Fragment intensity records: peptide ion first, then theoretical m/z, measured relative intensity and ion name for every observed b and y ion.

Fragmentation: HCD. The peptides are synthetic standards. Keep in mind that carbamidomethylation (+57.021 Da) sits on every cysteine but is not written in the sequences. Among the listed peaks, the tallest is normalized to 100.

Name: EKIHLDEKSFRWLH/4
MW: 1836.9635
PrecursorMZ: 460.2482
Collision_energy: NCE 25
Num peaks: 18
156.077 100 y(1)
269.161 3 y(2)
368.198 74 y(8)(3+)
371.229 8 b(3)
406.540 7 y(9)(3+)
423.224 14 y(6)(2+)
444.235 75 y(10)(3+)
455.240 13 y(3)
487.272 16 y(7)(2+)
489.921 65 y(11)(3+)
508.288 14 b(4)
527.616 100 y(12)(3+)
551.793 31 y(8)(2+)
561.639 24 b(13)(3+)
570.314 19 y(13)(3+)
609.307 59 y(9)(2+)
665.849 30 y(10)(2+)
736.399 15 b(6)

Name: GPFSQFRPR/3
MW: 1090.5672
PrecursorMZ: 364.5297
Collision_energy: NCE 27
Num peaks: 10
155.081 10 b(2)
175.119 7 y(1)
272.172 6 y(2)
288.174 1 y(4)(2+)
352.204 4 y(5)(2+)
395.720 32 y(6)(2+)
469.254 100 y(7)(2+)
517.780 6 y(8)(2+)
575.341 1 y(4)
790.432 1 y(6)

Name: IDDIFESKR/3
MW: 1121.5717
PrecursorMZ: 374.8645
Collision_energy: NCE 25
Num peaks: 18
175.119 9 y(1)
195.627 5 y(3)(2+)
229.118 14 b(2)
260.148 1 y(4)(2+)
303.214 3 y(2)
333.682 27 y(5)(2+)
344.145 19 b(3)
390.224 29 y(6)(2+)
390.246 16 y(3)
447.738 29 y(7)(2+)
457.229 1 b(4)
474.737 1 b(8)(2+)
505.251 100 y(8)(2+)
519.289 38 y(4)
604.298 1 b(5)
666.357 72 y(5)
779.441 6 y(6)
894.468 1 y(7)

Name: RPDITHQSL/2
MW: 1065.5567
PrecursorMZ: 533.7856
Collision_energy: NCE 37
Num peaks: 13
110.071 68 Imm-H
132.102 14 y(1)
219.134 10 y(2)
254.161 11 b(2)
347.193 10 y(3)
360.693 29 b(6)(2+)
424.722 39 b(7)(2+)
468.238 15 b(8)(2+)
482.272 19 b(4)
484.251 4 y(4)
583.320 77 b(5)
720.379 100 b(6)
848.437 4 b(7)

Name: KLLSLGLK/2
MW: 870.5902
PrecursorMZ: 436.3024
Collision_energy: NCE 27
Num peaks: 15
147.113 21 y(1)
242.186 9 b(2)
260.197 5 y(2)
306.708 1 b(6)(2+)
315.713 1 y(6)(2+)
317.218 11 y(3)
355.270 4 b(3)
430.302 8 y(4)
442.302 1 b(4)
517.334 26 y(5)
555.386 1 b(5)
612.408 9 b(6)
630.419 100 y(6)
725.492 10 b(7)
743.503 85 y(7)

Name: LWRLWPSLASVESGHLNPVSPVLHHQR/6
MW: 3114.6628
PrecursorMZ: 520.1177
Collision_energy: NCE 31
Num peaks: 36
147.417 6 y(3)(3+)
175.119 11 y(1)
289.151 14 y(4)(2+)
303.178 10 y(2)
345.693 16 y(5)(2+)
378.221 8 b(5)(2+)
390.556 4 y(10)(3+)
395.228 6 y(6)(2+)
426.748 5 b(6)(2+)
440.236 30 y(3)
443.754 49 y(7)(2+)
456.272 21 b(3)
470.264 15 b(7)(2+)
487.270 100 y(8)(2+)
526.806 21 b(8)(2+)
530.959 7 y(14)(3+)
559.969 27 y(15)(3+)
562.324 17 b(9)(2+)
577.295 45 y(4)
585.331 29 y(10)(2+)
602.983 44 y(16)(3+)
605.840 11 b(10)(2+)
636.006 7 y(17)(3+)
642.352 26 y(11)(2+)
665.017 5 y(18)(3+)
690.379 28 y(5)
698.894 8 y(12)(2+)
755.435 31 b(5)
789.448 10 y(6)
860.452 5 b(15)(2+)
886.501 19 y(7)
939.507 19 y(25)(3+)
939.520 19 b(7)
973.533 20 y(8)
1052.604 9 b(8)
1123.641 4 b(9)

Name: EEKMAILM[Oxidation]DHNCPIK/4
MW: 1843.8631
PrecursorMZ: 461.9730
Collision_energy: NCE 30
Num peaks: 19
147.113 27 y(1)
259.092 1 b(2)
260.197 5 y(2)
316.165 2 y(5)(2+)
357.250 14 y(3)
381.848 3 y(9)(3+)
384.695 7 y(6)(2+)
442.208 10 y(7)(2+)
515.726 41 y(8)(2+)
517.280 6 y(4)
572.268 100 y(9)(2+)
589.265 10 b(5)
628.810 12 y(10)(2+)
631.323 10 y(5)
664.328 5 y(11)(2+)
729.849 1 y(12)(2+)
768.382 10 y(6)
883.409 15 y(7)
1030.444 4 y(8)

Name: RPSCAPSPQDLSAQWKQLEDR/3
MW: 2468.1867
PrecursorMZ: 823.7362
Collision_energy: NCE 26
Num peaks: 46
175.119 43 y(1)
254.161 5 b(2)
290.146 43 y(2)
394.717 9 y(6)(2+)
419.188 14 y(3)
427.203 4 b(8)(2+)
487.756 16 y(7)(2+)
491.232 11 b(9)(2+)
501.224 9 b(4)
532.273 24 y(4)
548.746 57 b(10)(2+)
551.786 10 y(8)(2+)
572.261 29 b(5)
587.304 24 y(9)(2+)
605.288 28 b(11)(2+)
630.820 26 y(10)(2+)
648.804 25 b(12)(2+)
660.331 44 y(5)
684.322 5 b(13)(2+)
687.362 60 y(11)(2+)
744.876 8 y(12)(2+)
748.352 18 b(14)(2+)
756.346 100 b(7)
788.426 59 y(6)
841.391 16 b(15)(2+)
857.431 30 y(14)(2+)
905.439 6 b(16)(2+)
949.474 4 y(16)(2+)
969.468 23 b(17)(2+)
974.505 65 y(7)
981.457 19 b(9)
1026.010 10 b(18)(2+)
1090.531 28 b(19)(2+)
1096.484 60 b(10)
1102.564 36 y(8)
1148.045 23 b(20)(2+)
1157.050 11 y(20)(2+)
1173.601 27 y(9)
1209.568 22 b(11)
1260.633 40 y(10)
1296.600 13 b(12)
1367.637 21 b(13)
1373.717 7 y(11)
1488.744 12 y(12)
1495.696 23 b(14)
1681.775 7 b(15)

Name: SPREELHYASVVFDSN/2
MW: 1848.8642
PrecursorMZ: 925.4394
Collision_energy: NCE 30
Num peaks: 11
133.061 31 y(1)
220.093 24 y(2)
506.746 97 b(8)(2+)
542.265 96 b(9)(2+)
585.781 100 b(10)(2+)
599.278 20 b(5)
626.304 58 y(11)(2+)
635.315 19 b(11)(2+)
684.849 21 b(12)(2+)
712.362 49 b(6)
849.421 74 b(7)

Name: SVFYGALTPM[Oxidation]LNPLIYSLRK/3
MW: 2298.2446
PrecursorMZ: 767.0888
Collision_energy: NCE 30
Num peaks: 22
147.113 6 y(1)
187.108 37 b(2)
303.214 2 y(2)
334.176 37 b(3)
495.311 3 y(8)(2+)
497.239 3 b(4)
503.330 8 y(4)
666.393 22 y(5)
682.392 7 y(11)(2+)
730.918 100 y(12)(2+)
738.382 4 b(7)
779.477 12 y(6)
781.442 47 y(13)(2+)
837.984 11 y(14)(2+)
873.503 5 y(15)(2+)
902.013 36 y(16)(2+)
983.545 16 y(17)(2+)
989.614 34 y(8)
1057.079 6 y(18)(2+)
1103.657 12 y(9)
1216.741 7 y(10)
1460.829 23 y(12)